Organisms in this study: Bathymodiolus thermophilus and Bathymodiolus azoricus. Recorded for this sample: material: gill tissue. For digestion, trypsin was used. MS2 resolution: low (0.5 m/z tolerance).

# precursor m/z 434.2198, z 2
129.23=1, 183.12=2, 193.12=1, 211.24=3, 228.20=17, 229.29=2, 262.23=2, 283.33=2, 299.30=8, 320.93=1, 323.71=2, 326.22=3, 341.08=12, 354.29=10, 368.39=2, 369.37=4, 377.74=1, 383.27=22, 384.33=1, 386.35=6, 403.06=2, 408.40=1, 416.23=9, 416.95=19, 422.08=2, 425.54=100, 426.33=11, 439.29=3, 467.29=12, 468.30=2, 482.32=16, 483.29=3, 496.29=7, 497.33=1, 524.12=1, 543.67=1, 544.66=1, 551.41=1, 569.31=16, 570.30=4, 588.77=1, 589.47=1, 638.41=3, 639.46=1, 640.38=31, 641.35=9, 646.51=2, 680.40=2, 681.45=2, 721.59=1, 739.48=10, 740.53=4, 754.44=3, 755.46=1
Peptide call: LNASGYSR
How sure: 0.99
Chemical formula: C36H58N12O13; Calculated mass: 866.4246 Da; Precursor error: +0.5 ppm; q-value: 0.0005; Residues whose order the peaks leave open: G5-Y6, S7-R8
Ion assignments:
129.23=1 <n/a>, 183.12=2 <n/a>, 193.12=1 <n/a>, 211.24=3 <b(2)-NH3>, 228.20=17 <b(2)>, 229.29=2 <n/a>, 262.23=2 <y(2)>, 283.33=2 <n/a>, 299.30=8 <b(3)>, 320.93=1 <n/a>, 323.71=2 <n/a>, 326.22=3 <n/a>, 341.08=12 <n/a>, 354.29=10 <n/a>, 368.39=2 <b(4)-H2O>, 369.37=4 <n/a>, 377.74=1 <n/a>, 383.27=22 <n/a>, 384.33=1 <n/a>, 386.35=6 <b(4)>, 403.06=2 <n/a>, 408.40=1 <n/a>, 416.23=9 <n/a>, 416.95=19 <n/a>, 422.08=2 <n/a>, 425.54=100 <precursor-H2O++>, 426.33=11 <n/a>, 439.29=3 <n/a>, 467.29=12 <n/a>, 468.30=2 <n/a>, 482.32=16 <y(4)>, 483.29=3 <y(4) 13C>, 496.29=7 <n/a>, 497.33=1 <n/a>, 524.12=1 <n/a>, 543.67=1 <n/a>, 544.66=1 <n/a>, 551.41=1 <n/a>, 569.31=16 <y(5)>, 570.30=4 <y(5) 13C>, 588.77=1 <n/a>, 589.47=1 <n/a>, 638.41=3 <n/a>, 639.46=1 <n/a>, 640.38=31 <y(6)>, 641.35=9 <y(6) 13C>, 646.51=2 <n/a>, 680.40=2 <n/a>, 681.45=2 <n/a>, 721.59=1 <n/a>, 739.48=10 <n/a>, 740.53=4 <n/a>, 754.44=3 <y(7)>, 755.46=1 <y(7) 13C>